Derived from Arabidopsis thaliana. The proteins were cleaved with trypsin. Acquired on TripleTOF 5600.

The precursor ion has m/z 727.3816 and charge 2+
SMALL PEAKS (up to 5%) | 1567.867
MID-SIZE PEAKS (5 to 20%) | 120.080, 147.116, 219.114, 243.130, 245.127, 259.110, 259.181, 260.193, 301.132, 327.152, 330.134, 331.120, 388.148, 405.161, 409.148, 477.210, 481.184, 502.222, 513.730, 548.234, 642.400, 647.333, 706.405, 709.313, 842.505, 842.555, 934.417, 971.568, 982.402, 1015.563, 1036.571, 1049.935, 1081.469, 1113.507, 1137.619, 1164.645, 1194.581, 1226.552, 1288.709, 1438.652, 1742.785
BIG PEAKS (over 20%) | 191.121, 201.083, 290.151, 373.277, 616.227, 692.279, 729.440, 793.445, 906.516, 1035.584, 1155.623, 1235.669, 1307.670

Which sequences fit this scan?
1. FAAEEISSM[+15.9949]VLIK: 99%

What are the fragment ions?
260.19,y2
373.28,y3
706.41,y6
793.45,y7
906.52,y8
1035.58,y9
1235.67,y11
219.11,b2
290.15,b3
548.23,b5
982.40,b9
1081.47,b10
1194.58,b11
1307.67,b12
971.57,y9-CH4SO
191.12,a2
120.08,F immonium